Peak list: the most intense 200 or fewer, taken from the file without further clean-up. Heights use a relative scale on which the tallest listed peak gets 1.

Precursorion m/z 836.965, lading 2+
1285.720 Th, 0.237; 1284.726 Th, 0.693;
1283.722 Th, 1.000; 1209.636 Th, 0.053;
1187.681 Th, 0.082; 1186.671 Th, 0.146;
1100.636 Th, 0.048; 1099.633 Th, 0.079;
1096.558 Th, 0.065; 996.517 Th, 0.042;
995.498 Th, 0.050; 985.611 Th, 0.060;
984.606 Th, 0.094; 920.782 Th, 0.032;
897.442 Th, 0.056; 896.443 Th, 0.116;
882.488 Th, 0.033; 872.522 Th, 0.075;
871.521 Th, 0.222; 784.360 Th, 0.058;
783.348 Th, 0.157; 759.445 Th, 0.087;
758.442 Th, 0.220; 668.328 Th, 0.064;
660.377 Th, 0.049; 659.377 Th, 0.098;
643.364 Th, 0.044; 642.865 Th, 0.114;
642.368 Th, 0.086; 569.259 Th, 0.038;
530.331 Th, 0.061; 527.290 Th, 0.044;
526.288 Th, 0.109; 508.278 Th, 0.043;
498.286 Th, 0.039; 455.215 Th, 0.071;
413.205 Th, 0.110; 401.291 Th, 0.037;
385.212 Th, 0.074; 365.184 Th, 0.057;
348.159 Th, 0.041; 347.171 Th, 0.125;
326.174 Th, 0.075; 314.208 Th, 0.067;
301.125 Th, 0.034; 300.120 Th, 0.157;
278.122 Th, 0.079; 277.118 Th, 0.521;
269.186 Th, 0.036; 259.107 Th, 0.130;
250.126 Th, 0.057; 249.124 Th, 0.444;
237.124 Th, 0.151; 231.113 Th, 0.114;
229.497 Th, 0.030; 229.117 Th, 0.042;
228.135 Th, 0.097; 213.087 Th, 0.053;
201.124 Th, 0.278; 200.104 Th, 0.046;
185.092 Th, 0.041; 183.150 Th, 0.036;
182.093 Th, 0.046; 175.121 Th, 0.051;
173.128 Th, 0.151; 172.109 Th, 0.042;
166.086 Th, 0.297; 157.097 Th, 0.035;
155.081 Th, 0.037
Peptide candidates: {"EFIPSDLLVEEILR": "99%"}
Mods: none
Calculated mass: 1671.9083 Da
Share of listed intensity explained: 69%
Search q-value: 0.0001
Peak assignments: y11 1283.722, y11 M+1 1284.726, b2 277.118, a2 249.124, DL-28 internal 201.124, y11 M+2 1285.720, y7 871.521, y6 758.442, PSD internal 300.120, y10 1186.671, b2-18 259.107, y11^2 M+1 642.865, IPSD internal 413.205, PSDLL internal 526.288, y5 659.377, y8 984.606, y6 M+1 759.445, y11^2 642.368, y10 M+1 1187.681, y9 1099.633, b2 M+1 278.122, y7 M+1 872.522, y4 530.331, y8 M+1 985.611, a2 M+1 250.126, y1 175.121, y5 M+1 660.377, y9 M+1 1100.636, PSDLL internal M+1 527.290, y11^2 M+2 643.364, DL internal 229.117, PS internal 185.092, y3 401.291, PS-28 internal 157.097, PSD internal M+1 301.125

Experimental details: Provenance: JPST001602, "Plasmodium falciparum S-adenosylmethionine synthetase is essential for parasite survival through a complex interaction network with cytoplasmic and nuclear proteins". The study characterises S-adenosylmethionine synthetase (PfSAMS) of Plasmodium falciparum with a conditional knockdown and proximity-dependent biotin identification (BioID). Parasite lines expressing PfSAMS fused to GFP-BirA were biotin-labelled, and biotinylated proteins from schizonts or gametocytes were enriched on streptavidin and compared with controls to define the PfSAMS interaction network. The sample: organism: Plasmodium falciparum; strain: NF54; extract: streptavidin pull-down of biotinylated proteins; method: nanoLC-MS/MS Orbitrap Exploris 480 DDA positive mode. Peptides were produced with trypsin as the protease. The data were collected using HCD fragmentation.